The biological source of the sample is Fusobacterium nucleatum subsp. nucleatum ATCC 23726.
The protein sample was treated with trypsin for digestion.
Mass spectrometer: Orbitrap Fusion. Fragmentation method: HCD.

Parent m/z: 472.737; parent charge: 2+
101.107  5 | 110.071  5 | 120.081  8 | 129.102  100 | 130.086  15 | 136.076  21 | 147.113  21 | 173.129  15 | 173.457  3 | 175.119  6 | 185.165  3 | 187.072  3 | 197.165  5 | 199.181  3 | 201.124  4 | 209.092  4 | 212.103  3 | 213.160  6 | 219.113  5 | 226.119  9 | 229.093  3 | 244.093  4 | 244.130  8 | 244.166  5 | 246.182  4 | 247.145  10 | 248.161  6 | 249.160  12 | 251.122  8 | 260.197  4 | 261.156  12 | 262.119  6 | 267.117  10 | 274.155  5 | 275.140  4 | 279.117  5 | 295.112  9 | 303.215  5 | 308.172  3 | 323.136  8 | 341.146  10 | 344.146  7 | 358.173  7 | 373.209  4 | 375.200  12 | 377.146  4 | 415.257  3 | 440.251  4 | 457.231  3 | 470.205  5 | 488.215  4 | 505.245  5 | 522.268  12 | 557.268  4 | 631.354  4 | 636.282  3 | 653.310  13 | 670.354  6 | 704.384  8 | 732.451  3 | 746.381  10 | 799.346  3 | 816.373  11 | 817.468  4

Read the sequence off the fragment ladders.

The neutral mass of the precursor (m/z 472.737, 2+) is 943.459 Da.

Here is the y series, read from the C-terminus and starting from water plus a proton (19.018):
y1 147.113: +128.095 = K
y2 261.156: +114.043 = N
y3 375.200: +114.044 = N
y4 522.268: +147.068 = F
y5 653.310: +131.042 = M
y6 816.373: +163.063 = Y
From the last y ion up to MH+: 128.09 = K

Match = KYMFNNK, mass (calc.) = 943.459 Da.

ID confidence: 99%
Marked peaks:
  129.10 y1-H2O
  136.08 imm. Y
  147.11 y1
  130.09 y1-NH3
  653.31 y5
  522.27 y4
  375.20 y3
  261.16 y2
  816.37 y6
  120.08 imm. F
  244.13 y2-NH3
  358.17 y3-NH3
  274.16 b2-H2O
  505.25 y4-NH3
  101.11 a1
  275.14 b2-NH3
  636.28 y5-NH3
  799.35 y6-NH3